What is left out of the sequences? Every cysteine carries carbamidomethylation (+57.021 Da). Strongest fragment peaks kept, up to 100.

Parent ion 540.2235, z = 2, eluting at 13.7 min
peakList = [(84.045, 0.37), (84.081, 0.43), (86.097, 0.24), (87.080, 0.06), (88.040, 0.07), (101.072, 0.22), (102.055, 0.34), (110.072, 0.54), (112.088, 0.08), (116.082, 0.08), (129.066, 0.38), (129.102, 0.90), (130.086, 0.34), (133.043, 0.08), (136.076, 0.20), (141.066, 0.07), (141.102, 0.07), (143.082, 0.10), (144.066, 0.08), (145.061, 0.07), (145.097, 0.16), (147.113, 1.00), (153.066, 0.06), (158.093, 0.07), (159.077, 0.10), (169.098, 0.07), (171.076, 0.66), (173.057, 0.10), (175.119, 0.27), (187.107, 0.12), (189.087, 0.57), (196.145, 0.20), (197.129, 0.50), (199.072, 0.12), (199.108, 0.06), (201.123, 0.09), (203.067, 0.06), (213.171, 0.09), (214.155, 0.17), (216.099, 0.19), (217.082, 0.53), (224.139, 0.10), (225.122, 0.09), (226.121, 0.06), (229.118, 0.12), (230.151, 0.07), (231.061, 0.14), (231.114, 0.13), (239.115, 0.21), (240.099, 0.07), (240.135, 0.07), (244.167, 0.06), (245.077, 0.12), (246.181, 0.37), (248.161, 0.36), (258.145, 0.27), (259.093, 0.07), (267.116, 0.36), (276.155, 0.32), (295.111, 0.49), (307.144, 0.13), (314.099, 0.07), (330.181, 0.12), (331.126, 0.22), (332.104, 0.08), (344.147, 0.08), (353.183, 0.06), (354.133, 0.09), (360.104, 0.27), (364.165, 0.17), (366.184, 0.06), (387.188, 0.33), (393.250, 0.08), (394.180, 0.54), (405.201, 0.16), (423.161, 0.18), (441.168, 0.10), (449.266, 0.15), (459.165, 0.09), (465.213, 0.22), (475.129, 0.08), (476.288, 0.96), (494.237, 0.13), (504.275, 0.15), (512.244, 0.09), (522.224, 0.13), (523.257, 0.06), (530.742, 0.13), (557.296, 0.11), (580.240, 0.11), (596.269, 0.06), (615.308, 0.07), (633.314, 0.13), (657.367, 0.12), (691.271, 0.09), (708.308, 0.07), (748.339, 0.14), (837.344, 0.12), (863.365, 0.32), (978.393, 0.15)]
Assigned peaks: 147.113 (y1 +K); 276.155 (y2 +E); 405.201 (y3 +E); 504.275 (y4 +V); 633.314 (y5 +E); 748.339 (y6 +D); 863.365 (y7 +D); 978.393 (y8 +D); 217.082 (b2 +TD); 332.104 (b3 +D); 129.102 (y1-H2O); 130.086 (y1-NH3); 258.145 (y2-H2O); 387.188 (y3-H2O); 615.308 (y5-H2O); 199.072 (b2-H2O); 314.099 (b3-H2O); 189.087 (a2); 344.147 (internal-DEV); 360.104 (internal-DDE); 475.129 (internal-DDDE); 84.045 (immonium E-H2O); 84.081 (immonium K-NH3); 88.040 (immonium D); 102.055 (immonium E)
Top hit: TDDDEVEEK, probability 99%
Molecular formula: C42H66N10O23; Calculated monoisotopic mass: 1078.4302 Da; Mass error: +2.1 ppm; Cleavages seen: 8 of 8; Protein: NCAM (Neural cell adhesion molecule) homolog (ncam-1, Q8MQ86); Position in protein: 749-757; Species: Caenorhabditis elegans; Measured neutral mass: 1078.432 Da; Stretches of unproven order: none

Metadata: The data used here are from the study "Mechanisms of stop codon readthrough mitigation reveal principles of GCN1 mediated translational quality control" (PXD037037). The study's record names Caenorhabditis elegans and Homo sapiens. Protein cleavage by trypsin. Acquired on Q Exactive HF with HCD.